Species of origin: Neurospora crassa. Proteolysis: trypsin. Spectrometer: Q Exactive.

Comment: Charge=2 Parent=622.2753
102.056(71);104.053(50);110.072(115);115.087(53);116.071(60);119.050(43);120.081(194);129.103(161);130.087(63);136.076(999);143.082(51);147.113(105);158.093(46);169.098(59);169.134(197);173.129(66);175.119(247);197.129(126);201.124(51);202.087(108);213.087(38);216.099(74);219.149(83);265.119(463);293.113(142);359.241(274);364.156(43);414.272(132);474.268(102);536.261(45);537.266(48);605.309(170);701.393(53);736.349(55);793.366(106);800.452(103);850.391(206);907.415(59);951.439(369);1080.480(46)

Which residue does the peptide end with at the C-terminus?
R, that is, arginine.

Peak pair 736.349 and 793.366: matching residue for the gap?
The gap amounts to 57.017; the matching residue is glycine (G) at residue mass 57.021.

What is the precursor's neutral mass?
Neutral mass: 1242.536 Da; formula: (m/z − 1.00728) × 2.

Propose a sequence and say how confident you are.
#1 YETGGMMDALR	almost certain, 99%

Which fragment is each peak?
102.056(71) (Imm-E);104.053(50) (Imm-M);110.072(115) (unassigned);115.087(53) (unassigned);116.071(60) (unassigned);119.050(43) (unassigned);120.081(194) (unassigned);129.103(161) (unassigned);130.087(63) (unassigned);136.076(999) (Imm-Y);143.082(51) (unassigned);147.113(105) (unassigned);158.093(46) (y(1)-17);169.098(59) (unassigned);169.134(197) (unassigned);173.129(66) (unassigned);175.119(247) (y(1));197.129(126) (unassigned);201.124(51) (unassigned);202.087(108) (unassigned);213.087(38) (unassigned);216.099(74) (internal TGG);219.149(83) (unassigned);265.119(463) (a(2));293.113(142) (b(2));359.241(274) (y(3));364.156(43) (unassigned);414.272(132) (unassigned);474.268(102) (y(4));536.261(45) (unassigned);537.266(48) (unassigned);605.309(170) (y(5));701.393(53) (unassigned);736.349(55) (y(6));793.366(106) (y(7));800.452(103) (unassigned);850.391(206) (y(8));907.415(59) (unassigned);951.439(369) (y(9));1080.480(46) (y(10))

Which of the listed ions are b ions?
b2.

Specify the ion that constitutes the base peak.
You are looking at Imm-Y at m/z 136.076, which corresponds to the immonium ion of tyrosine.

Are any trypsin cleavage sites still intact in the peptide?
Zero.